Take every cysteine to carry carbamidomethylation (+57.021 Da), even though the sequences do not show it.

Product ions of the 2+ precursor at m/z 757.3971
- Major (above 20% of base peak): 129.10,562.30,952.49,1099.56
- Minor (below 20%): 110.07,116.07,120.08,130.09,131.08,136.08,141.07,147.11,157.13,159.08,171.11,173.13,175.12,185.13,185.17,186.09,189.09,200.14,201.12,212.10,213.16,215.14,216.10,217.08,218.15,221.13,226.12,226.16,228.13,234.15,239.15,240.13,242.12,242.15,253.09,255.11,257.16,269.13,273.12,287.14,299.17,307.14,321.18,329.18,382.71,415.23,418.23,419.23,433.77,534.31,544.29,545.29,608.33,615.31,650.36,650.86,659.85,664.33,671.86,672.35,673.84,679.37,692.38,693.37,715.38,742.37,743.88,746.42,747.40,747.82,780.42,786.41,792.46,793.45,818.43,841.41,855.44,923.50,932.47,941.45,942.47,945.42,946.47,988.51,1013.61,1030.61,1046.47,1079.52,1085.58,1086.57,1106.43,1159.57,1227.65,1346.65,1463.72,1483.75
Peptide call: ASQKFPYPSFSVR
P(correct): 99%
PTMs: none
Share of listed intensity explained: 36%
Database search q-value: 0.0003
From protein: Fatty acyl-CoA reductase (A0A7M7GD27)
Organism: Nasonia vitripennis
Residues whose order the peaks leave open: A1-S2, P8-V12
Fragment annotation:
120.08	F immonium
131.08	a2
136.08	Y immonium
141.07	b2-H2O
159.08	b2
175.12	y1
257.16	y2-NH3
269.13	b3-H2O
287.14	b3
321.18	b6-H2O^2
415.23	b4
544.29	b5-H2O
562.30	b5
692.38	y6
855.44	y7
952.49	y8
1099.56	y9
1227.65	y10

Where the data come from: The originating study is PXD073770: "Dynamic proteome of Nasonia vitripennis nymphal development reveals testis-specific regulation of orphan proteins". The sample analysed here came from Nasonia vitripennis. The proteins were cleaved with trypsin. Which instrument? Q Exactive HF.